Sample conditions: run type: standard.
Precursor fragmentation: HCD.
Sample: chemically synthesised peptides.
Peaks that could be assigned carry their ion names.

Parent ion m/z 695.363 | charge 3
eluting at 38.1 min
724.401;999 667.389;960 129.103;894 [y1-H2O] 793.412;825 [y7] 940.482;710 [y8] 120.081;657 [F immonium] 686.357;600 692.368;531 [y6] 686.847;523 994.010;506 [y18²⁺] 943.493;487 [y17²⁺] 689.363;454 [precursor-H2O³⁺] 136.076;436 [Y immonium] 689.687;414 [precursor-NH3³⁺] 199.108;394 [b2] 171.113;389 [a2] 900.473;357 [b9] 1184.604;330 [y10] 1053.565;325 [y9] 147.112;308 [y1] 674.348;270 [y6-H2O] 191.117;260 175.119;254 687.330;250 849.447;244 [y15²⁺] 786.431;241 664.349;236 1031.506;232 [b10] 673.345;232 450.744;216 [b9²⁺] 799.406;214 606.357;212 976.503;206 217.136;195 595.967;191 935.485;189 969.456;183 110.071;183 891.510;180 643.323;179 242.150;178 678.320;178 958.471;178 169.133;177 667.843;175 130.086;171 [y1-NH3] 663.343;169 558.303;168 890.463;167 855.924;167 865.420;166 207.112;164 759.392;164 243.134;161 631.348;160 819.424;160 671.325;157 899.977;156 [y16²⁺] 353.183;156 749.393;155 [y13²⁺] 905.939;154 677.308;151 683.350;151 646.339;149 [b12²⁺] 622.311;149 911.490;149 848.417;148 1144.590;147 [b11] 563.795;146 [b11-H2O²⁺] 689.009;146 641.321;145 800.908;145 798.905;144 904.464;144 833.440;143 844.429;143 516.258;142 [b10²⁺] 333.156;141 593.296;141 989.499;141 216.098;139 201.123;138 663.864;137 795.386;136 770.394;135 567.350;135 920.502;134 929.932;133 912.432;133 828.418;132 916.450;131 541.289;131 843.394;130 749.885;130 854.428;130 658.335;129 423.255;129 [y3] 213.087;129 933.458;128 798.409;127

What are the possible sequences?
PTSTTVGKQMIFTGPDYIK
Certainty: 0.99

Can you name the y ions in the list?
y1, y3, y6, y7, y8, y9, y10, y13, y15, y16, y17 and y18.

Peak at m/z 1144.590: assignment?
m/z 1144.590, ion b11, the first 11 residues (PTSTTVGKQMI), charge 1+.

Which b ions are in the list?
b2, b9, b10, b11 and b12.